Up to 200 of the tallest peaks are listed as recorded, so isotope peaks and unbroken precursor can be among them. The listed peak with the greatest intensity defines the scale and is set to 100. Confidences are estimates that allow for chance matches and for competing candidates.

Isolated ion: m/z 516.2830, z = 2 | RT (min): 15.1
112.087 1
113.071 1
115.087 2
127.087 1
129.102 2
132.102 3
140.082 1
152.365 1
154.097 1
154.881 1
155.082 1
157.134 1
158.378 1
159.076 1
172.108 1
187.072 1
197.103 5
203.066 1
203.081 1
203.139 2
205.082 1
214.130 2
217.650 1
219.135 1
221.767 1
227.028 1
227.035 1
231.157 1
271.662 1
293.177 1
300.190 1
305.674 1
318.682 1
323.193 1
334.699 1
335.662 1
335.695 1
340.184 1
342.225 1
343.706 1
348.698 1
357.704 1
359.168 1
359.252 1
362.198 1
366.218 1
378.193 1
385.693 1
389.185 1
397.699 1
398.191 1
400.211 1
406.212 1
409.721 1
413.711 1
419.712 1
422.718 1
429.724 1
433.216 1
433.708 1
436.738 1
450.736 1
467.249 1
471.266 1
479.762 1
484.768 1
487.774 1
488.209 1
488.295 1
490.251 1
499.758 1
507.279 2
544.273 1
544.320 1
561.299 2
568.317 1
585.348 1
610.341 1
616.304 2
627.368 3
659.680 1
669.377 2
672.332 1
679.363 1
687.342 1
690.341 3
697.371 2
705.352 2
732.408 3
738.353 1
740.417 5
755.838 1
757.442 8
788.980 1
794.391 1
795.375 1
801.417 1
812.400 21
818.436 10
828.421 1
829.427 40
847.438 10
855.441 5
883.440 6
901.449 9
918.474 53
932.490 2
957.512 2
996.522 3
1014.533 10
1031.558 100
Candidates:
- GRKERSDAL, 99%
PTMs: none
Chemical formula: C41H74N16O15
Backbone bonds with an ion: 8 of 8
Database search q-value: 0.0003
Protein match: Catenin alpha-1 (CTNNA1, P35221)
Protein positions: 356-364
Protein's organism: Homo sapiens
Precursor neutral mass: 1030.551 Da
Peak identities: 112.09 is imm(R-NH3), 132.10 is y1, 197.10 is b2-NH3, 203.14 is y2, 214.13 is b2, 305.67 is b5-NH3²⁺, 342.23 is b3, 348.70 is b6-H2O²⁺, 357.70 is b6²⁺, 359.17 is internal-RSD, 406.21 is b7-H2O²⁺, 409.72 is y7²⁺, 450.74 is b8²⁺, 471.27 is b4, 487.77 is y8²⁺, 488.21 is internal-ERSD, 507.28 is parent-H2O²⁺, 544.27 is y5-NH3, 561.30 is y5, 610.34 is b5-NH3, 627.37 is b5, 672.33 is y6-H2O, 690.34 is y6, 697.37 is b6-NH3, 801.42 is y7-NH3, 812.40 is b7-NH3, 818.44 is y7, 829.43 is b7, 883.44 is b8-NH3, 957.51 is y8-NH3, 1031.56 is parent

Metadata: The material is from Homo sapiens. Recorded for this sample: material: lung tumor tissue; clinical group: non-small cell lung carcinoma; extract: MHC class I immunoprecipitation (W6/32), eluted peptides. The experiment did not involve protease digestion of the sample. Spectra were acquired on orbitrap.